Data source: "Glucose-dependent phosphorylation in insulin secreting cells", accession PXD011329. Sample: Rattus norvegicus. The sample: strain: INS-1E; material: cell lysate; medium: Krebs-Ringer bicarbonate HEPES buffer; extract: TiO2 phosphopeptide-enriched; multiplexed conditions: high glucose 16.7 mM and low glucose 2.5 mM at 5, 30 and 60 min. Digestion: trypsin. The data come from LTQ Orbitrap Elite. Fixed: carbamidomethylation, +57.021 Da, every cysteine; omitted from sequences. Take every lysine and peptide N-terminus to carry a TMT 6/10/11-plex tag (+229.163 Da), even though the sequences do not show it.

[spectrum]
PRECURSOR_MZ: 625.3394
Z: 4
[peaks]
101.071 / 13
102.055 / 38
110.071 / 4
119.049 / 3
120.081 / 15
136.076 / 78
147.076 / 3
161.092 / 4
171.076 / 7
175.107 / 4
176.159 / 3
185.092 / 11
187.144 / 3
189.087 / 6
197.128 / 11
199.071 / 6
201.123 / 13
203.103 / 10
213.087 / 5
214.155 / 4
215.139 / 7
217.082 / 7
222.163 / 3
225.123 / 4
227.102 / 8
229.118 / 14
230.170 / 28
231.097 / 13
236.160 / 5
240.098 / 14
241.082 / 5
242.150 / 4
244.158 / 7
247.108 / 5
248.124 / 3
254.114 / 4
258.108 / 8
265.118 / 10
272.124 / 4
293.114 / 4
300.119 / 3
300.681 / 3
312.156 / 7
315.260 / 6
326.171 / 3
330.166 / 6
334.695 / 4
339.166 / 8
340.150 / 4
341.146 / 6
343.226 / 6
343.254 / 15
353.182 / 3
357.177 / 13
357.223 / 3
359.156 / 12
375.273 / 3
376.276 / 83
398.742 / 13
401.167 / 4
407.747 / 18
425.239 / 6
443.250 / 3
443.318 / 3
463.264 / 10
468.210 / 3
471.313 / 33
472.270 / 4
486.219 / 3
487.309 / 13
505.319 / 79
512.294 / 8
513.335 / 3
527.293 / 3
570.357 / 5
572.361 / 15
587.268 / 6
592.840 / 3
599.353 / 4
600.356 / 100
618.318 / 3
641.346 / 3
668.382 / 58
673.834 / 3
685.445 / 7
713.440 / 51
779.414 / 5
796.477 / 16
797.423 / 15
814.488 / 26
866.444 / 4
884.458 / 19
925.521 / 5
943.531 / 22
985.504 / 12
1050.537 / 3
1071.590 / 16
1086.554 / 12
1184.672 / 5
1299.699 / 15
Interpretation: IQEITEQLDITTSEYEK (99%)
Modified residues: only the fixed ones | Elemental formula: C104[13C]8H182N22[15N]2O39 | Mass error: +3.2 ppm | Share of listed intensity explained: 83% | Bonds covered: 16 of 16 | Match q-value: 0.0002 | Observed mass: 2497.328 Da | Order not shown by the fragments: none
Peak identities:
376.276: y1+
505.319: y2+
668.382: y3+
334.695: y3++
797.423: y4+
884.458: y5+
985.504: y6+
1086.554: y7+
343.254: b1+
471.313: b2+
600.356: b3+
713.440: b4+
814.488: b5+
943.531: b6+
1071.590: b7+
1184.672: b8+
1299.699: b9+
487.309: y2-H2O+
244.158: y2-H2O++
779.414: y4-H2O+
866.444: y5-H2O+
796.477: b5-H2O+
925.521: b6-H2O+
315.260: a1+
443.318: a2+
572.361: a3+
685.445: a4+
161.092: int. TS-CO
171.076: int. TS-H2O
175.107: int. TT-CO
185.092: int. TT-H2O
187.144: int. IT-CO
189.087: int. TS
197.128: int. IT-H2O
199.071: int. SE-H2O
201.123: int. LD-CO
203.103: int. TT
213.087: int. TE-H2O
214.155: int. QL-CO
215.139: int. IT
217.082: int. SE
229.118: int. LD
231.097: int. TE
240.098: int. QE-H2O
242.150: int. QL
258.108: int. QE
265.118: int. EY-CO
293.114: int. EY
312.156: int. DIT-H2O
330.166: int. DIT
341.146: int. TEQ-H2O
357.177: int. QLD
359.156: int. TEQ
443.250: int. LDIT
486.219: int. EQLD
101.071: imm(Q)
102.055: imm(E)
136.076: imm(Y)
230.170: whole tag